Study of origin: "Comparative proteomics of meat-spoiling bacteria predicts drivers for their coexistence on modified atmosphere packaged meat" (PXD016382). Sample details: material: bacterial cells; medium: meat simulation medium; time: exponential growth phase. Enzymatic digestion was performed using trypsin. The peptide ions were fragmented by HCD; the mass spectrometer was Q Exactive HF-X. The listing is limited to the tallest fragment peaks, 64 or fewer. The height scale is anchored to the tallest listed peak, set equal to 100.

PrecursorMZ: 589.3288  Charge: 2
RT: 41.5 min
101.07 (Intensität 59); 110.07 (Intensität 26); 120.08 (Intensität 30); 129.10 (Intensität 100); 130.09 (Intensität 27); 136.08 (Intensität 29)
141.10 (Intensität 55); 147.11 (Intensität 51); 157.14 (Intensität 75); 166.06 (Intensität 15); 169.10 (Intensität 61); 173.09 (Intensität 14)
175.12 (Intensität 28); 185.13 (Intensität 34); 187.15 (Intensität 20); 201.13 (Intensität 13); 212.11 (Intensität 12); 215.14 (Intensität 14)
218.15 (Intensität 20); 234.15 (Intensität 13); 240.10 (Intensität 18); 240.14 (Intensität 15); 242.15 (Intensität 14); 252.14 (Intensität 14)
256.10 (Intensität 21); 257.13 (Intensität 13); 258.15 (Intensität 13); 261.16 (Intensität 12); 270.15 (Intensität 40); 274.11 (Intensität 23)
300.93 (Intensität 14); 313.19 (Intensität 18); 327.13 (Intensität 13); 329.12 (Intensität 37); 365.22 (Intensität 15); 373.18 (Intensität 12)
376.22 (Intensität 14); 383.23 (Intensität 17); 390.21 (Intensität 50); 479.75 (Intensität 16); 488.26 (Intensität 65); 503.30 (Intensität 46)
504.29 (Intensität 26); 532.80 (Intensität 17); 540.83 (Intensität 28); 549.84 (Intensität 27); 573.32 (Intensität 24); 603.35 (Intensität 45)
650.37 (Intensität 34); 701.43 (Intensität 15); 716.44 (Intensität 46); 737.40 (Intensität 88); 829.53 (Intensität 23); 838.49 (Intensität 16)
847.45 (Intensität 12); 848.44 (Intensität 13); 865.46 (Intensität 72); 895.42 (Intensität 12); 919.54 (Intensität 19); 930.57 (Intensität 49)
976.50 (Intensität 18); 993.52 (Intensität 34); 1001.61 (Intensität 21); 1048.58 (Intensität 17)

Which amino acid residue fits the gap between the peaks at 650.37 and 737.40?
Subtraction gives 87.03, which matches the residue mass of serine (S) (87.03).

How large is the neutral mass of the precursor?
That works out to 1176.643 Da: (m/z − 1.00728) × 2.

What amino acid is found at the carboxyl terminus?
Residue: arginine (R).

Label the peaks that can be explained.
| m/z | ion |
|---|---|
| 175.12 | y(1) |
| 390.21 | y(3) |
| 503.30 | y(4) |
| 650.37 | y(5) |
| 737.40 | y(6) |
| 865.46 | y(7) |
| 993.52 | y(8) |
| 185.13 | b(2) |
| 313.19 | b(3) |
| 847.45 | y(7)-H2O |
| 848.44 | y(7)-NH3 |
| 976.50 | y(8)-NH3 |
| 488.26 | y(8)-H2O(2+) |
| 157.14 | a(2) |
| 101.07 | Q immonium |
| 120.08 | F immonium |

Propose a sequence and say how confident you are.
ALQQSFLSQR
How sure: 99%